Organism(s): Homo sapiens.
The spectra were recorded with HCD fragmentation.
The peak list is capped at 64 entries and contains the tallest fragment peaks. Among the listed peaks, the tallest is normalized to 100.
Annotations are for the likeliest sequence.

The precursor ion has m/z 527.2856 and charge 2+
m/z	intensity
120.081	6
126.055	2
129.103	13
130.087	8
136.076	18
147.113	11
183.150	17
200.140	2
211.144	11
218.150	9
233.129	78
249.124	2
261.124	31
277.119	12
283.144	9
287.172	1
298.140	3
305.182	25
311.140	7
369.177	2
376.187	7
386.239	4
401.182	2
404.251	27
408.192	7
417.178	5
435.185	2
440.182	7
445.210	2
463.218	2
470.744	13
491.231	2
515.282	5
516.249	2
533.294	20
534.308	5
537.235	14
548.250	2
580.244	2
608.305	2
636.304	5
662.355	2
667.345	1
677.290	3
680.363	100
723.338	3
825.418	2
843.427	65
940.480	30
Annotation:
y1 +K: 147.113
y2 +A: 218.150
y3 +S: 305.182
y4 +V: 404.251
y5 +E: 533.294
y6 +F: 680.363
y7 +Y: 843.427
y8 +P: 940.480
y8^2+: 470.744
b2 +IP: 211.144
y1-H2O: 129.103
y1-NH3: 130.087
y2-H2O: 200.140
y3-H2O: 287.172
y4-H2O: 386.239
y5-H2O: 515.282
y6-H2O: 662.355
y7-H2O: 825.418
a2: 183.150
internal PY-CO: 233.129
internal FE-CO: 249.124
internal PY: 261.124
internal FE: 277.119
internal YF-CO: 283.144
internal YF: 311.140
internal FEV: 376.187
internal PYF: 408.192
internal YFE: 440.182
internal FEVS: 463.218
internal PYFE: 537.235
internal PYFEV: 636.304
internal PYFEVS: 723.338
immonium F: 120.081
immonium Y: 136.076
Sequence: IPYFEVSAK
Estimated probability: 99%
PTMs: none
Precursor mass error: +2.3 ppm
Matched intensity: 94%
Protein match: Ras-related protein Rab-7b (RAB7B, Q96AH8)
Location: 147-155
Organism: Homo sapiens